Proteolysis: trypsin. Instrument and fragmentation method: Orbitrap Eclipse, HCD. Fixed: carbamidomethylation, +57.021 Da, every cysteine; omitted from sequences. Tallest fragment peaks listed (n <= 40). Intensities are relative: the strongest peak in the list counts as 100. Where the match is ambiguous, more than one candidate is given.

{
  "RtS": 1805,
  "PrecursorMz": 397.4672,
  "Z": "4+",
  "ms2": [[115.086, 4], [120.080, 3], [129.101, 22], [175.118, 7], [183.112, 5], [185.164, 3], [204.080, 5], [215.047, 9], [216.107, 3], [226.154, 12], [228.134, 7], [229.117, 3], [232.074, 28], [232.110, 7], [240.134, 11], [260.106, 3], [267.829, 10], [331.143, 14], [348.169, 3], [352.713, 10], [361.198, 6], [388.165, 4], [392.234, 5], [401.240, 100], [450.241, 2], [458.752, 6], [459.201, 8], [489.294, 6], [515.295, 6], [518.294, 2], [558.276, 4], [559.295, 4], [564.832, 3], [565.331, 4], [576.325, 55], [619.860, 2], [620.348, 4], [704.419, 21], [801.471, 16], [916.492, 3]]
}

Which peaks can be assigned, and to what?
175.118: y1 +R
361.198: y2 +W
489.294: y3 +K
576.325: y4 +S
704.419: y5 +K
352.713: y5++
801.471: y6 +P
401.240: y6++
267.829: y6+++
916.492: y7 +D
458.752: y7++
515.295: y8++ +L
564.832: y9++ +V
232.074: b2 +AC
331.143: b3 +V
459.201: b4 +Q
559.295: y4-NH3
392.234: y6-H2O++
450.241: y7-NH3++
620.348: y10-NH3++
204.080: a2
226.154: internal PK
228.134: internal VQ
229.117: internal LD
232.110: internal CV-CO
260.106: internal CV
388.165: internal CVQ
565.331: y9++ isotope

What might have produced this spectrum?
1. ACVQVLDPKSKWR | 99%

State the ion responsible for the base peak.
The m/z 401.240 peak is y6++, meaning the last 6 residues (PKSKWR), charge 2+.

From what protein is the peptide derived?
Chitinase domain-containing protein 1 (CHID1, Q9BWS9), residues 280 to 292.

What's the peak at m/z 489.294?
Ion y3 is the peak at m/z 489.294: the last 3 residues (KWR), charge 1+.

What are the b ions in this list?
b2, b3 and b4.